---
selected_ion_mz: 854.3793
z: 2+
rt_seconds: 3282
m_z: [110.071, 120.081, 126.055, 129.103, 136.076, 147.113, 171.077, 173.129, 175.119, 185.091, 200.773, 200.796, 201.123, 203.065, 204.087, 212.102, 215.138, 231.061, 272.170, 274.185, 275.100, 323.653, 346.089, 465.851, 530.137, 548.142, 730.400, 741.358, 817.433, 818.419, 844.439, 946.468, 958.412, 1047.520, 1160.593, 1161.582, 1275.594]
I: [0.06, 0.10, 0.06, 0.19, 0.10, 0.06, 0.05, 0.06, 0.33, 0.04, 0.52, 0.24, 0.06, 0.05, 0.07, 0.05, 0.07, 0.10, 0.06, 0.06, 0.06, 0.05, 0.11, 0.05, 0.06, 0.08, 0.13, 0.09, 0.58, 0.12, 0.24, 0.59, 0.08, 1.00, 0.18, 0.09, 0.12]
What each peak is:
- 175.119: y1 +R
- 274.185: y2 +V
- 730.400: y6
- 817.433: y7 +S
- 946.468: y8 +E
- 1047.520: y9 +T
- 1160.593: y10 +L
- 231.061: b2 +DD
- 346.089: b3 +D
- 548.142: b5 +SD
- 530.137: b5-H2O
- 203.065: a2
- 215.138: int(LT)
First choice: DDDSDLTESGWNVVR (prob. 99%)
Modified residues: none | Elemental formula: C70H106N20O30 | Calculated mass: 1706.7384 Da | Share of listed intensity explained: 56% | Bonds covered: 9 of 14 | Protein match: Uncharacterized protein LOC410736 isoform X1 (LOC410736, A0A7M7IEF2) | Location: 1521-1535 | Taxon: Apis mellifera | Neutral mass: 1706.744 Da

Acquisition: Biological source: Apis mellifera. The proteins were cleaved with trypsin. Note that the instrument was Q Exactive.